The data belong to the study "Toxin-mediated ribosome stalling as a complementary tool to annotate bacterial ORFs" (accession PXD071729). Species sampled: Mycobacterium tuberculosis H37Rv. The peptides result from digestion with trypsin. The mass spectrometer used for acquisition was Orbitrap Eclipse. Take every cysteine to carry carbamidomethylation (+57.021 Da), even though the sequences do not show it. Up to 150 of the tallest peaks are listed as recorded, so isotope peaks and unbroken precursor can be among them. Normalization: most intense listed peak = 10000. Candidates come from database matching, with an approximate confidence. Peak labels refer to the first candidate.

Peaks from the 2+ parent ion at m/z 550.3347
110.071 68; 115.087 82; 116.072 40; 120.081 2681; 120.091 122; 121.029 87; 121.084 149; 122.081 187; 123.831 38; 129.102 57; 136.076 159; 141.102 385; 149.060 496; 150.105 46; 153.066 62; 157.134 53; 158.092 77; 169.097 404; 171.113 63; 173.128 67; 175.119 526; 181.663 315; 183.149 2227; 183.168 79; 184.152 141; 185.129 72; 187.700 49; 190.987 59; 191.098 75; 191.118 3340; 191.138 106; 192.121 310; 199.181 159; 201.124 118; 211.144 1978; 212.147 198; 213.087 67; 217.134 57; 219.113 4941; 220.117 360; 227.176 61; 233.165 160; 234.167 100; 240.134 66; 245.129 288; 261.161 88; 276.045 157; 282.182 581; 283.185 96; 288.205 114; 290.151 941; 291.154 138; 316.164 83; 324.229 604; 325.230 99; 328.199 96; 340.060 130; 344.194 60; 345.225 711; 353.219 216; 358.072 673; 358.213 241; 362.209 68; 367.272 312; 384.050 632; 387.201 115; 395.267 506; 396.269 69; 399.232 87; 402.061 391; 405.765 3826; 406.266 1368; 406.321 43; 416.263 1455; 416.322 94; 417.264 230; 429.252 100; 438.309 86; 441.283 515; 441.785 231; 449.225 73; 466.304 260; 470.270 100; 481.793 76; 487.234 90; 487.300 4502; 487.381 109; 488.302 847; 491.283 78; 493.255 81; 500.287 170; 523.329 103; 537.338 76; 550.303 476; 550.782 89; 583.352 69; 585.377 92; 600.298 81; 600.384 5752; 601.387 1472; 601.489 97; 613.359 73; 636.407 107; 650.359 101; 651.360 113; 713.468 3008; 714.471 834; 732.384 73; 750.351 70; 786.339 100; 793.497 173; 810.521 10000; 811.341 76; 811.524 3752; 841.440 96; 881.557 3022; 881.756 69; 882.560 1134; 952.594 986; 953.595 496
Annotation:
120.081  imm(F)
121.084  imm(F) 13C
141.102  int AP-CO
157.134  int IA-CO
158.092  y(1)-NH3
169.097  int AP
171.113  int GL
175.119  y(1)
183.149  int PL-CO
184.152  int PL-CO 13C
185.129  int IA
191.118  a(2)
192.121  a(2) 13C
199.181  int LI-CO
211.144  int PL
212.147  int PL 13C
219.113  b(2)
220.117  b(2) 13C
227.176  int LI
240.134  int AAP
282.182  int APL
283.185  int APL 13C
288.205  y(2)
290.151  b(3)
291.154  b(3) 13C
324.229  int PLI
325.230  int PLI 13C
328.199  y(3)-NH3
345.225  y(3)
353.219  int AAPL
387.201  b(4)
395.267  int APLI
396.269  int APLI 13C
399.232  y(4)-NH3
405.765  y(8) 2+
406.266  y(8) 2+ 13C
416.263  y(4)
417.264  y(4) 13C
441.283  y(9) 2+
441.785  y(9) 2+ 13C
466.304  int PLIAA
470.270  y(5)-NH3
487.300  y(5)
488.302  y(5) 13C
500.287  b(5)
523.329  int PLIAAG
583.352  y(6)-NH3
600.384  y(6)
601.387  y(6) 13C
713.468  y(7)
714.471  y(7) 13C
793.497  y(8)-NH3
810.521  y(8)
811.524  y(8) 13C
881.557  y(9)
882.560  y(9) 13C
952.594  y(10)
953.595  y(10) 13C
Best candidate: FAAPLIAAGLR
How sure: secure
PTMs: none; Bond coverage: 10 of 10; Protein: Ligand-binding SRPBCC domain-containing protein (Rv1443c, O06816); Residues: 134-144; Protein's organism: Mycobacterium tuberculosis; Order taken from the database: none